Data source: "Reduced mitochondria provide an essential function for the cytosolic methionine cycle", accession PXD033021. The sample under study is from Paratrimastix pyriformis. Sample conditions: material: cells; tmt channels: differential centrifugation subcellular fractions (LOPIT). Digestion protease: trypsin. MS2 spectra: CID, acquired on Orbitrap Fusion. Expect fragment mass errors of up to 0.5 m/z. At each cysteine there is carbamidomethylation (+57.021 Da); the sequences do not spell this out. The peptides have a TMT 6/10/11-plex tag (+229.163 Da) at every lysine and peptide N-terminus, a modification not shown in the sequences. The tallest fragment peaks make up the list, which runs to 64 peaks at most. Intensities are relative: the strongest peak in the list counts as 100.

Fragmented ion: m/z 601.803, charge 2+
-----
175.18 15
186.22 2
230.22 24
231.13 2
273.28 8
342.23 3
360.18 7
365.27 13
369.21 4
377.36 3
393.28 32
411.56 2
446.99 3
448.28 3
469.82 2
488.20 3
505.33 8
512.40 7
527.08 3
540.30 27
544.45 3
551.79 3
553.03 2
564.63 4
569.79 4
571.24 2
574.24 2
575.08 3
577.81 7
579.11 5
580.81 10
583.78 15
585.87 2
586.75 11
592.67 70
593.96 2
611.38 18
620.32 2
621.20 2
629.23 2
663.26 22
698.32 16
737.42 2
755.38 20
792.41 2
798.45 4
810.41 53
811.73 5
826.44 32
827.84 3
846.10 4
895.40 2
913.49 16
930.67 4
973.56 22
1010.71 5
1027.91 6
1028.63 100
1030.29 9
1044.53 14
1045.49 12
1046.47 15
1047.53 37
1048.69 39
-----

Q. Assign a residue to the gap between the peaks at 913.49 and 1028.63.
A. Peak-to-peak difference 115.14; matches aspartate (D), residue mass 115.03.

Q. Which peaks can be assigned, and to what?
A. 175.18: y1, 377.36: y3, 448.28: y4, 505.33: y5, 663.26: y7, 810.41: y8, 393.28: b1, 540.30: b2, 611.38: b3, 698.32: b4, 755.38: b5, 826.44: b6, 913.49: b7, 1028.63: b8, 360.18: y3-17, 488.20: y5-17, 792.41: y8-18, 737.42: b5-18, 895.40: b7-18, 365.27: a1, 512.40: a2, 798.45: a6, 592.67: precursor-18^2+

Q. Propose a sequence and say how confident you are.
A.
#1 YFASGASDR 0.99